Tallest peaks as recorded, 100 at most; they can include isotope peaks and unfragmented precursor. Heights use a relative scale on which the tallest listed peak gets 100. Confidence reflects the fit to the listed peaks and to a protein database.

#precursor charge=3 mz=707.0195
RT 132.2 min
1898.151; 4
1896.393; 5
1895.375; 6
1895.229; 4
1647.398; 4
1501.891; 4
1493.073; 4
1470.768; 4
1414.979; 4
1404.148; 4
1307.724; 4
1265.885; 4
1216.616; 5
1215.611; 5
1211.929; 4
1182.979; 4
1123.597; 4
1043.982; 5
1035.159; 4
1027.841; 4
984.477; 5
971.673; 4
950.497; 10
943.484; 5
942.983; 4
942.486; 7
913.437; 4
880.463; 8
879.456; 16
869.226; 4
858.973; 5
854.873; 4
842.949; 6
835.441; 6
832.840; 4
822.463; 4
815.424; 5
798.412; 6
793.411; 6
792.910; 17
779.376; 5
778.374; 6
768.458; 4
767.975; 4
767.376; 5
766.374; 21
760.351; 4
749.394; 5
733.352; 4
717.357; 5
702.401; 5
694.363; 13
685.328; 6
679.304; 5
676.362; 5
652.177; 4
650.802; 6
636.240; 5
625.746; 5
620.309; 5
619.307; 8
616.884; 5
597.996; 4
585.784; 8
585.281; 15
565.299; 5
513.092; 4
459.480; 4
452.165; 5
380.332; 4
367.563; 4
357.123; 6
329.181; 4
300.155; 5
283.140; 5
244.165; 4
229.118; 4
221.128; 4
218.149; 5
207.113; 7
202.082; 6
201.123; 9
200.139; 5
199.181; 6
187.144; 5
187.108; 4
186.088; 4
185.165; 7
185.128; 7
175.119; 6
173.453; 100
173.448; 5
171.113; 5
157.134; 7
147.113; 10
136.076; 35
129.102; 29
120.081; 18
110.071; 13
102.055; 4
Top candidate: KDQQANIDANAALFNSAEAK 99%
Modifications: none
Error: +1.2 ppm
Matched intensity: 27%
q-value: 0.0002
Observed mass: 2118.037 Da
What each peak is: 102.055 imm. E; 120.081 imm. F; 129.102 y1-H2O; 147.113 y1; 200.139 y2-H2O; 201.123 y2-NH3; 218.149 y2; 329.181 y3-H2O; 585.281 b11 2+; 585.784 b11 2+ 13C; 619.307 y6; 620.309 y6 13C; 685.328 b6; 766.374 y7; 767.376 y7 13C; 798.412 b7; 879.456 y8; 880.463 y8 13C; 913.437 b8; 950.497 y9; 984.477 b9

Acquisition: The study's record names Sulfurospirillum multivorans and Sulfurospirillum cavolei NBRC 109482. Conditions of this sample: material: cells; extract: crude extract, short SDS gel cleanup. The enzyme used for digestion was trypsin. The instrument was Orbitrap Fusion, and the fragmentation method was HCD.